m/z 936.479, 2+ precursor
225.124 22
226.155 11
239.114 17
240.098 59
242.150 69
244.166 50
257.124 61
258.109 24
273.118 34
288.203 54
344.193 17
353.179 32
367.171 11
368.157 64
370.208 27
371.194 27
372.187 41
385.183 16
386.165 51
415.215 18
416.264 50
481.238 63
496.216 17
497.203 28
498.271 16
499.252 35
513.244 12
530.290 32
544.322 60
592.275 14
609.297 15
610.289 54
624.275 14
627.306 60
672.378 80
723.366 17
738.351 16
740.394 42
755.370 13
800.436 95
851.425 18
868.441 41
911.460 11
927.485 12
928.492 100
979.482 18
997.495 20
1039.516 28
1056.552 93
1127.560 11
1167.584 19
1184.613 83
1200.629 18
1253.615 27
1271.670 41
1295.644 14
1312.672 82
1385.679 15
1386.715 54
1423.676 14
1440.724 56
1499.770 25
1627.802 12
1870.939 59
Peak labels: none
Sequence: no peptide assigned

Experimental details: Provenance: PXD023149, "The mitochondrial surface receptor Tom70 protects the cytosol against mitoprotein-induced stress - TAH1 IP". Organism of origin: Saccharomyces cerevisiae. Sample conditions: material: cell lysate; extract: GFP-Trap immunoprecipitate. Protein digestion was performed with trypsin. Measurements were performed with Q Exactive HF as the instrument. Fragments with a clear isotope pattern were recalculated as singly charged ions.